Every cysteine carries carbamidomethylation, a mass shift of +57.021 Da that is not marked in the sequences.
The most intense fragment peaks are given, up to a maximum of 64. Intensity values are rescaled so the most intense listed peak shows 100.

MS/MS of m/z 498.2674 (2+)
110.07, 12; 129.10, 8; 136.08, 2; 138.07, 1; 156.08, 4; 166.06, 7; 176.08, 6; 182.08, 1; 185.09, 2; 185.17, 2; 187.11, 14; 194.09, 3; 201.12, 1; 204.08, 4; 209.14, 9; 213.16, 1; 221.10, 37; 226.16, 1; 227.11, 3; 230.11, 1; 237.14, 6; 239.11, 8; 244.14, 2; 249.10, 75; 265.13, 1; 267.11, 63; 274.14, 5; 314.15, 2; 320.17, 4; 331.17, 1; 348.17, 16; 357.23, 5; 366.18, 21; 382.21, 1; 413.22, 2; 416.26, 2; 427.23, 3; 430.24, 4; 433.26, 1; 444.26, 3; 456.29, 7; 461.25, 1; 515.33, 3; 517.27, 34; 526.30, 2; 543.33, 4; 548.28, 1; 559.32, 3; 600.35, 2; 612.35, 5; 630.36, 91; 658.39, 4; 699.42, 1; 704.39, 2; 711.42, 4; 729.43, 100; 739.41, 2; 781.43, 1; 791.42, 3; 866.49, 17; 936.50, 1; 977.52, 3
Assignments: y2 +PA 187.11; y3 +S 274.14; y4 +R 430.24; y5 +S 517.27; y6 +I 630.36; y7 +V 729.43; y8 +H 866.49; b2 +EH 267.11; b3 +V 366.18; y4-NH3 413.22; y6-H2O 612.35; y7-H2O 711.42; b2-H2O 249.10; b3-H2O 348.17; b4-H2O 461.25; b5-H2O 548.28; b6-H2O 704.39; b7-H2O 791.42; a2 239.11; internal SP 185.09; internal VI-CO 185.17; internal IS 201.12; internal HV-CO 209.14; internal VI 213.16; internal HV 237.14; internal SR 244.14; internal SRS 331.17; internal ISR 357.23; internal ISRS 444.26; internal VISR 456.29; imm H 110.07
Best hit: EHVISRSPA (prob. 0.99)
Modified residues: none | Chemical formula: C42H70N14O14 | Monoisotopic mass: 994.5196 Da | Precursor error: +0.7 ppm | Intensity explained: 81% | From protein: ER membrane protein complex subunit 2 (emc-2, O76630) | Residues the ladder does not order: P8-A9

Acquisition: The sample was taken from Caenorhabditis elegans. Sample conditions: strain: syp-4::ha(ie29); gfp::cosa-1(meIs8); genotype: HA-tagged SYP-4, GFP-tagged COSA-1; material: meiotic nuclei from germline; time: young adult (48 hours after L1); medium: peptone-enriched nematode growth medium with E. coli OP50; treatment: bait: anti-HA antibody (SYP-4::HA); extract: anti-HA immunoprecipitation, in-gel digestion. Digestion was done with chymotrypsin.